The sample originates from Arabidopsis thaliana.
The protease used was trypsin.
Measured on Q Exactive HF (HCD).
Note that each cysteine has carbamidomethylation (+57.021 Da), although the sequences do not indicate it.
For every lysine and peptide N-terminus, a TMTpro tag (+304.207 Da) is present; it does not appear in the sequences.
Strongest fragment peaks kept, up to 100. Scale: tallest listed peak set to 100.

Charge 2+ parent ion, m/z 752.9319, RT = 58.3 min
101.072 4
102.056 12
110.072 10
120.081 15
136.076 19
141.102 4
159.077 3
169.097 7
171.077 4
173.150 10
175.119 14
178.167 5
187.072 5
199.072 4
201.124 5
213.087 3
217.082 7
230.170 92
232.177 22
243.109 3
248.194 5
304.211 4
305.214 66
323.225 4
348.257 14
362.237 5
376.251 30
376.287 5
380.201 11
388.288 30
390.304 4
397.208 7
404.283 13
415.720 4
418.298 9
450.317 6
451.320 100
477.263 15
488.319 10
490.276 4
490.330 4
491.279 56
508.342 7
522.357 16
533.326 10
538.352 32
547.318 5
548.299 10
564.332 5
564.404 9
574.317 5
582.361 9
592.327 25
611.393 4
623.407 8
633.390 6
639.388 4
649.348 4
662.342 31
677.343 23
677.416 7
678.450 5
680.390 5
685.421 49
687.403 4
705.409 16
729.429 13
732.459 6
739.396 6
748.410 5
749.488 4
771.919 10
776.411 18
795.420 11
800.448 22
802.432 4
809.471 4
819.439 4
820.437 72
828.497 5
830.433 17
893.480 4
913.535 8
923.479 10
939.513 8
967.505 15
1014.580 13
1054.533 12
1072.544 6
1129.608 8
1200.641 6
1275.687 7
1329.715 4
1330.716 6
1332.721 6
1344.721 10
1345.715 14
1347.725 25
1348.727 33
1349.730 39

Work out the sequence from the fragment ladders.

Since the precursor at m/z 752.9319 has charge 2+, its neutral mass is 1503.849 Da.

The y ladder begins at 19.018 (water plus a proton) and is read from the C-terminus:
y1 451.320: +432.302 = K(+304.21)
y2 538.352: +87.032 = S
y3 685.421: +147.069 = F
y4 800.448: +115.027 = D
y5 913.535: +113.087 = L/I
y6 1014.580: +101.045 = T
y7 1129.608: +115.028 = D
MH+ exceeds the last y ion by 375.25, corresponding to A with the terminal +304.21

Start at 1.007 (a proton) and follow the b series from the N-terminus:
b1 376.251: +375.244 = A with the terminal +304.21
b2 491.279: +115.028 = D
b3 592.327: +101.048 = T
b4 705.409: +113.082 = L/I
b5 820.437: +115.028 = D
b6 967.505: +147.068 = F
b7 1054.533: +87.028 = S
Delta (MH+ - H2O - last b): 432.31 = K(+304.21)

The peptide matched here is ADTLDFSK; its mass is calculated as 1503.843 Da. The ladders do not distinguish L from I.

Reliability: 99%
Annotation:
120.081,F immonium
305.214,cleaved tag
348.257,a1+
376.251,b1+
451.320,y1+
491.279,b2+
538.352,y2+
564.332,a3+
574.317,b3-H2O+
592.327,b3+
677.416,a4+
685.421,y3+
687.403,b4-H2O+
705.409,b4+
800.448,y4+
802.432,b5-H2O+
820.437,b5+
913.535,y5+
939.513,a6+
967.505,b6+
1014.580,y6+
1054.533,b7+
1129.608,y7+